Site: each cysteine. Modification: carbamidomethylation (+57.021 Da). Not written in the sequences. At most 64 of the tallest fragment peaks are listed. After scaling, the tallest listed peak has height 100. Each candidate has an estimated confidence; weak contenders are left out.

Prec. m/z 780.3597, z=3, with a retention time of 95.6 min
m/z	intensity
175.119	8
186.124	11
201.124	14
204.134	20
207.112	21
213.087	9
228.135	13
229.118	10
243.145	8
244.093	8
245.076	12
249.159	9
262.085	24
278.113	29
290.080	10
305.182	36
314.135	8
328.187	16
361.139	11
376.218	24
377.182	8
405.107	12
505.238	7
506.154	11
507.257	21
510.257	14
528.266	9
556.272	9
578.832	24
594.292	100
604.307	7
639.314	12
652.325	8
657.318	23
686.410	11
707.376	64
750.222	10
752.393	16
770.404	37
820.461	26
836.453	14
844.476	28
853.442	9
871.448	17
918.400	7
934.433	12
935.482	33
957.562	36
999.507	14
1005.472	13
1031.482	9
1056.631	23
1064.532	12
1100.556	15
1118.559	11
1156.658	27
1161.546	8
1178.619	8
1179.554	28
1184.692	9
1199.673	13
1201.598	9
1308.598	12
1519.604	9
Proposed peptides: {"GGKPDTTITCEDEDLISMATGK": "very high"}
Modifications: only the fixed ones
Chemical formula: C95H159N25O39S2
Precursor error: -4.1 ppm
Matched intensity: 59%
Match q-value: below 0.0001
Order not fixed by the main ion series: G1-K3, P4-T6, G21-K22
Assigned peaks:
  594.29 y6
  707.38 y7
  770.40 b8
  305.18 y3
  935.48 y9
  1179.55 y11
  820.46 y8
  376.22 y4
  262.09 internal-TC
  657.32 b7
  507.26 y5
  204.13 y2
  871.45 b9
  752.39 b8-18
  201.12 internal-IS
  1064.53 y10
  405.11 internal-CED
  1308.60 y12
  639.31 b7-18
  245.08 internal-ED
  506.15 internal-TCED
  186.12 y2-18
  229.12 internal-DL
  290.08 internal-CE
  853.44 b9-18
  556.27 b6
  213.09 internal-PD
  1031.48 b10
  528.27 internal-PDTTI
  243.15 b3
  314.14 internal-PDT
  1161.55 y11-18

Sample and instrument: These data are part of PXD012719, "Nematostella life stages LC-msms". Species: Nematostella vectensis. Digestion was done with trypsin. For these measurements the instrument was Q Exactive and fragmentation was done by HCD.